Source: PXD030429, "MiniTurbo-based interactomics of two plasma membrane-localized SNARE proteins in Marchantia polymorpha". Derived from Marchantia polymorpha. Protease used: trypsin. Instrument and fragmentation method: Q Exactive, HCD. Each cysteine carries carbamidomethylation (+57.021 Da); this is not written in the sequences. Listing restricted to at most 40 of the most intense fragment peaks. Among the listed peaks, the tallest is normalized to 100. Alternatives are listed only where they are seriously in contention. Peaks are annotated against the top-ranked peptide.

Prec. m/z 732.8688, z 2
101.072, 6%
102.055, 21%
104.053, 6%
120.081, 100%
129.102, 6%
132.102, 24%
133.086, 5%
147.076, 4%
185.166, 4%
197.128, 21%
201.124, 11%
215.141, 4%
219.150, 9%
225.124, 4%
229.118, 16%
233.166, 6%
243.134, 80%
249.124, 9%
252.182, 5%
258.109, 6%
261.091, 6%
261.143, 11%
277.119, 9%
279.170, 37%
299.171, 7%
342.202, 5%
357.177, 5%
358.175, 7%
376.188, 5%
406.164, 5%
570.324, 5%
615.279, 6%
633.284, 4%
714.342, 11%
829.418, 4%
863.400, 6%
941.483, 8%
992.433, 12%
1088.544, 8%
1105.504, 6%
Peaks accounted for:
m/z 101.072: Imm-Q
m/z 102.055: a1
m/z 104.053: Imm-M
m/z 120.081: Imm-F
m/z 132.102: y1
m/z 201.124: internal VE-CO
m/z 229.118: internal VE
m/z 243.134: y2-H2O
m/z 249.124: a2
m/z 258.109: internal EQ
m/z 261.091: internal ME
m/z 261.143: y2
m/z 277.119: b2
m/z 342.202: y3-H2O
m/z 357.177: internal VEQ
m/z 358.175: b3-H2O
m/z 376.188: b3
m/z 615.279: b5-H2O
m/z 633.284: b5
m/z 714.342: b6-H2O
m/z 863.400: b7
m/z 992.433: b8
m/z 1105.504: b9
Putative peptide: EFVEQVMELVEL (99%)
Modified residues: none
Intensity explained: 72%
Taxon: Marchantia polymorpha
Precursor neutral mass: 1463.723 Da
Specificity: one end was not made by the enzyme
Stretches of unproven order: E1-F2, E4-Q5, V6-M7